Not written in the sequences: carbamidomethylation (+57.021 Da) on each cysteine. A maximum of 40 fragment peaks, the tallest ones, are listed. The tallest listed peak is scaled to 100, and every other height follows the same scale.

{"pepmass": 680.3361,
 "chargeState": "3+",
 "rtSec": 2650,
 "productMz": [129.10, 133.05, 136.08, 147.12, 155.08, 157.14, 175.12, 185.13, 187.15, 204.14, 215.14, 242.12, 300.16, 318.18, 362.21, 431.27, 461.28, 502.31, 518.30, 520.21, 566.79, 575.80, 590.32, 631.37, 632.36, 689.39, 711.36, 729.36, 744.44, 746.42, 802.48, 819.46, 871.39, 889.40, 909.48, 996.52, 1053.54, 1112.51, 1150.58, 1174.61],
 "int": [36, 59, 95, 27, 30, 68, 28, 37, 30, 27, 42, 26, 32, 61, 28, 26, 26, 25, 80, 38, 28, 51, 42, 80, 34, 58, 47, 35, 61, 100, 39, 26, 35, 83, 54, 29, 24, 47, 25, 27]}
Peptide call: EIVHSYCPGSYDLSINGK
Conf.: 0.99
Formula: C89H135N23O30S; Error: +19.5 ppm; Cleavages seen: 11 of 17; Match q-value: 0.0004; Taxon: Brochothrix thermosphacta; Neutral mass: 2037.986 Da; Stretches of unproven order: E1-Y6, D12-L13
Annotated peaks: 746.42 (y7+), 136.08 (immonium Y), 889.40 (b7+), 518.30 (y5+), 318.18 (y3+), 133.05 (immonium C(cam)), 909.48 (y8+), 575.80 (y11++), 711.36 (b6-H2O+), 215.14 (a2+), 520.21 (internal PGSYD), 129.10 (y1-H2O+), 729.36 (b6+), 871.39 (b7-H2O+), 155.08 (internal PG), 996.52 (y9+), 566.79 (y11-H2O++), 204.14 (y2+), 147.12 (y1+), 431.27 (y4+), 242.12 (internal PGS), 1150.58 (y11+), 1053.54 (y10+)

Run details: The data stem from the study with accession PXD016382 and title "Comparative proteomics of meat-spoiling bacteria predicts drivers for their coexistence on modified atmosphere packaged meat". The sample: material: bacterial cells; medium: meat simulation medium; time: exponential growth phase. The protease used was trypsin. The fragmentation method was HCD, and the measurements were made on Q Exactive HF-X.